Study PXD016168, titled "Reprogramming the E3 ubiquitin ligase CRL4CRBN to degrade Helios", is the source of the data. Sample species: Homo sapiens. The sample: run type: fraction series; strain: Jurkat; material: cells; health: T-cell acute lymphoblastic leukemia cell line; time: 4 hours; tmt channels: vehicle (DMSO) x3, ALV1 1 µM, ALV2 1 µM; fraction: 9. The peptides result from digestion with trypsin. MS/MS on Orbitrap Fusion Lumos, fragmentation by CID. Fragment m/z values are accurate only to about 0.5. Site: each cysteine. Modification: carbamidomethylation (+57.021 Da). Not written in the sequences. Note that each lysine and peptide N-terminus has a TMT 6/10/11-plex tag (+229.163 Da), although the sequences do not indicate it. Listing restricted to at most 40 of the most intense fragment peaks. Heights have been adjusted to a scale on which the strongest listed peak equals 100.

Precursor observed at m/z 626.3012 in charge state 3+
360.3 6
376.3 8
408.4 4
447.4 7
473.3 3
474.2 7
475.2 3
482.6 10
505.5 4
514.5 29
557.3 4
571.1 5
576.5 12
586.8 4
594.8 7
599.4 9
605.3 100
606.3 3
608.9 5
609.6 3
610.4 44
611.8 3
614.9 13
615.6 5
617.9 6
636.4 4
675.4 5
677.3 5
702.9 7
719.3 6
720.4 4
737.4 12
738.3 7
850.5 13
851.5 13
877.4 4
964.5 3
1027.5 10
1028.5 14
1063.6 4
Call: DYQTLPDGHM(+15.99)PAMR
Posterior probability: 0.65
Competing matches: DYQTLPDGHMPAM(+15.99)R 0.20
The doubt is over which residue is modified.
Protein match: Actin-binding LIM protein 1 (ABLIM1, O14639)
Protein positions: 687-700
Protein's organism: Homo sapiens
Matched peaks for the leading candidate:
408.4  y7^2
474.2  y4
514.5  y9^2
571.1  y10^2
636.4  b3
719.3  b4-H2O
737.4  b4
738.3  b4+i
850.5  b5
1027.5  y9